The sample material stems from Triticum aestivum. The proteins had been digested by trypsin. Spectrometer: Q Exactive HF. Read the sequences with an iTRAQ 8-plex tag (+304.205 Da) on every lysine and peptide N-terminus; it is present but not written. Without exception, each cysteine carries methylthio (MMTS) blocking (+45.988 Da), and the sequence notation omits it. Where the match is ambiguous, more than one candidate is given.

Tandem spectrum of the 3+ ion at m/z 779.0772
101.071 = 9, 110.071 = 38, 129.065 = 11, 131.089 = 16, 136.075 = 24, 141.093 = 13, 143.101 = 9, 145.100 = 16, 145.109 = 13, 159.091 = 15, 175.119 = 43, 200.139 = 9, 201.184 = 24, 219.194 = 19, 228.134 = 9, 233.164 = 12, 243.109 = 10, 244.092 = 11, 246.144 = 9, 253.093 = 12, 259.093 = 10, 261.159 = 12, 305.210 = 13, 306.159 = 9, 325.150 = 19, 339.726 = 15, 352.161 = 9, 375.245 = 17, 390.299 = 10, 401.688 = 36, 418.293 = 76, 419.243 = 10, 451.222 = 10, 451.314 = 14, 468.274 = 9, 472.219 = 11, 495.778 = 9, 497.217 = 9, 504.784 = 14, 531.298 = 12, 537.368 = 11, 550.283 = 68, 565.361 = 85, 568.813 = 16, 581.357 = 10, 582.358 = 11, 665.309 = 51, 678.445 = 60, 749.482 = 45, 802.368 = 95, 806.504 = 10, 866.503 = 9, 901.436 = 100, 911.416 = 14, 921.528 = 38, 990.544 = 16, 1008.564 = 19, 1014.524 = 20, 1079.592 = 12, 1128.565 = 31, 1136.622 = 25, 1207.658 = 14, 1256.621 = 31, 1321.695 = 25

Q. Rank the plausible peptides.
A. LFLAGDSAGANIVHDMLMR, 0.99

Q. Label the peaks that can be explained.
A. int(AG-CO) = 101.071, H immonium = 110.071, int(AG) = 129.065, y1 = 175.119, int(NI-CO) = 200.139, int(NI) = 228.134, int(FL-CO) = 233.164, int(GAN) = 243.109, int(AGD) = 244.092, int(HD) = 253.093, int(FL) = 261.159, intact tag = 305.210, y2 = 306.159, int(VHD) = 352.161, a1 = 390.299, y6 2+ = 401.688, b1 = 418.293, y3 = 419.243, y7 2+ = 451.222, int(HDML) = 497.217, a2 = 537.368, y4 = 550.283, b2 = 565.361, y5 = 665.309, b3 = 678.445, b4 = 749.482, y6 = 802.368, b5 = 806.504, y7 = 901.436, b6 = 921.528, b7-H2O = 990.544, b7 = 1008.564, y8 = 1014.524, b8 = 1079.592, y9 = 1128.565, b9 = 1136.622, b10 = 1207.658, y11 = 1256.621, b11 = 1321.695

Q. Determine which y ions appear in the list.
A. y1, y2, y3, y4, y5, y6, y7, y8, y9 and y11.

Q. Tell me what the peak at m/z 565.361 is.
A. The annotation at m/z 565.361 is b2, which stands for the first 2 residues (LF), charge 1+.

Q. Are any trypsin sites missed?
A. The peptide contains none.

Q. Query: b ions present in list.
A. b1, b2, b3, b4, b5, b6, b7, b8, b9, b10 and b11.